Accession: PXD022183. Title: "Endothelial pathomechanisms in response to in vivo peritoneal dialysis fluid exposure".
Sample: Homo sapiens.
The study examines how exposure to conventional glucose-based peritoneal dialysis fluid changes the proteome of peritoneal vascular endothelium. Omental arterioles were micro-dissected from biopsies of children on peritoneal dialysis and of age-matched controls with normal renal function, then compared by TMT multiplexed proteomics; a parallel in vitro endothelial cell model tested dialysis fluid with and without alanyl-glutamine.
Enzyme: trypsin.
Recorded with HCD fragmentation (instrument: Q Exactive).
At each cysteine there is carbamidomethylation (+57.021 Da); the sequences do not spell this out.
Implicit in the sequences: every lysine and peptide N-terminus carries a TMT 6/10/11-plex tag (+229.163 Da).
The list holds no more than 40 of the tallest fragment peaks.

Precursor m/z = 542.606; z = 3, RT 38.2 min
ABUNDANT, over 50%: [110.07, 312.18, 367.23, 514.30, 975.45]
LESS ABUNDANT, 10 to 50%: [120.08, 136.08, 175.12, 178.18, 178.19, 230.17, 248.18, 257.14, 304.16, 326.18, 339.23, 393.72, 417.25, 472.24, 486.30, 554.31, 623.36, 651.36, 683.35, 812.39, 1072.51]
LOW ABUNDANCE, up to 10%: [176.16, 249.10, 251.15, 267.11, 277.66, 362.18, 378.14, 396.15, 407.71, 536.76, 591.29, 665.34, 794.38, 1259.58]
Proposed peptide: HFHYEEHLER [near certain]
Modifications: only the fixed ones
Elemental formula: C71[13C]4H105N20[15N]O20
Monoisotopic mass: 1624.7949 Da
Cleavages seen: 9 of 9
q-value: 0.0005
Source protein: Regulator of cell cycle RGCC (RGCC, Q9H4X1)
Protein positions: 50-59
Observed mass: 1624.796 Da
Annotation: 110.07: imm(H), 514.30: b2, 367.23: b1, 975.45: y7, 136.08: imm(Y), 812.39: y6, 554.31: y4, 175.12: y1, 683.35: y5, 651.36: b3, 326.18: b3^2, 230.17: tag ion, 417.25: y3, 486.30: a2, 339.23: a1, 623.36: a3, 304.16: y2, 472.24: b5^2, 1072.51: b6, 120.08: imm(F), 536.76: b6^2, 794.38: y6-H2O, 407.71: b4^2, 277.66: y4^2, 251.15: int. HL, 665.34: y5-H2O, 396.15: int. EEH, 1259.58: y9, 267.11: int. EH, 378.14: int. EEH-H2O, 249.10: int. EH-H2O